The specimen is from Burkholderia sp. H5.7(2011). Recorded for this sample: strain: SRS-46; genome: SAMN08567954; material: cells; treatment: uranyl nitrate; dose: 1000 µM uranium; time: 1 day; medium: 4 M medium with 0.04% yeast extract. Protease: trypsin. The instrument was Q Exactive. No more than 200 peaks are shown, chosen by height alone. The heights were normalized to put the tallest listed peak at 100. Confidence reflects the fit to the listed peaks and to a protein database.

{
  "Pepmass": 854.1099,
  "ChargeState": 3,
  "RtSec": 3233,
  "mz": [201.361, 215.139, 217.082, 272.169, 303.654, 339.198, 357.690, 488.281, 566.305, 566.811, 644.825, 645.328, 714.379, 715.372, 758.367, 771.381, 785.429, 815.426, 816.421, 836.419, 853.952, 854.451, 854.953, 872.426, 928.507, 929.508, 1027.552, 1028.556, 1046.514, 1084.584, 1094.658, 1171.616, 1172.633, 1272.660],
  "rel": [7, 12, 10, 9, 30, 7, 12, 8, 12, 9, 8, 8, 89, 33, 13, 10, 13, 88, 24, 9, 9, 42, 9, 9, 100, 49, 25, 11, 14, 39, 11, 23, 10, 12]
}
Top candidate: TDLDKLVM[Oxidation]NIETSGVITPEEAIR
Chance of being right: 0.90
Could also be: none in contention
Formula: C109H186N28O40S | Precursor mass error: -0.9 ppm | Explained intensity: 64% | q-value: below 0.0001 | Residues the ladder does not order: T1-D2, L3-V7, M8-N9, I10-E11, G14-V15, P18-E19, E20-R23
Peak labels: int IT 215.139, b2 217.082, y6++ 357.690, y4 488.281, b11++ 644.825, b11++ isotope 645.328, y6 714.379, b14-H2O++ 758.367, b7 785.429, y7 815.426, y8 928.507, y8 isotope 929.508, b9 1046.514, y10 1084.584, y11 1171.616, y12 1272.660